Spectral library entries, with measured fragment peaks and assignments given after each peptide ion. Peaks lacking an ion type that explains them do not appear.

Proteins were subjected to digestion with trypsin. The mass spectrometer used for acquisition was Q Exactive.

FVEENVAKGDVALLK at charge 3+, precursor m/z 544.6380
1) 120.081 | 999 (imm F)
2) 129.102 | 335 (y1-H2O)
3) 130.086 | 92 (y1-NH3)
4) 143.118 | 101 (internal-VA-CO)
5) 147.113 | 131 (y1)
6) 171.113 | 43 (internal-VA)
7) 186.123 | 57 (internal-KG)
8) 187.144 | 142 (y3++)
9) 200.140 | 42 (internal-AK)
10) 201.123 | 88 (internal-VE-CO)
11) 214.118 | 34 (internal-NV)
12) 216.098 | 43 (internal-EN-CO)
13) 219.149 | 380 (a2)
14) 226.082 | 55 (internal-EN-H2O)
15) 229.118 | 77 (internal-VE)
16) 231.097 | 48 (internal-EE-CO)
17) 241.082 | 56 (internal-EE-H2O)
18) 244.093 | 78 (internal-EN)
19) 247.144 | 52 (b2)
20) 259.092 | 42 (internal-EE)
21) 260.197 | 101 (y2)
22) 343.161 | 49 (internal-ENV)
23) 355.124 | 109 (internal-EEN-H2O)
24) 373.134 | 71 (internal-EEN)
25) 373.280 | 30 (y3)
26) 715.436 | 86 (y7)
27) 843.532 | 43 (y8)
28) 914.573 | 72 (y9)
Confidence in the match: 0.99

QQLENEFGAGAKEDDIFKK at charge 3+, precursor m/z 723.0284
1) 120.081 | 300 (imm F)
2) 129.102 | 999 (y1-H2O)
3) 130.086 | 133 (y1-NH3)
4) 147.113 | 172 (y1)
5) 239.114 | 188 (b2-H2O)
6) 240.097 | 384 (b2-NH3)
7) 257.124 | 105 (b2)
8) 257.197 | 54 (y2-H2O)
9) 275.207 | 195 (y2)
10) 352.198 | 65 (b3-H2O)
11) 353.181 | 126 (b3-NH3)
12) 357.179 | 48 (internal-LEN)
13) 422.276 | 111 (y3)
14) 481.241 | 59 (b4-H2O)
15) 535.361 | 103 (y4)
16) 595.285 | 67 (b5-H2O)
17) 602.317 | 88 (y11-H2O++)
18) 639.835 | 65 (y12++)
19) 713.371 | 83 (y13++)
20) 765.417 | 49 (y6)
21) 807.855 | 55 (b15-H2O++)
22) 834.918 | 48 (y15++)
23) 894.454 | 89 (y7)
24) 928.411 | 57 (b8-H2O)
25) 1022.552 | 66 (y8)
26) 1056.472 | 50 (b10-H2O)
27) 1127.513 | 49 (b11-H2O)
28) 1150.605 | 100 (y10)
29) 1278.667 | 72 (y12)
Confidence in the match: 0.99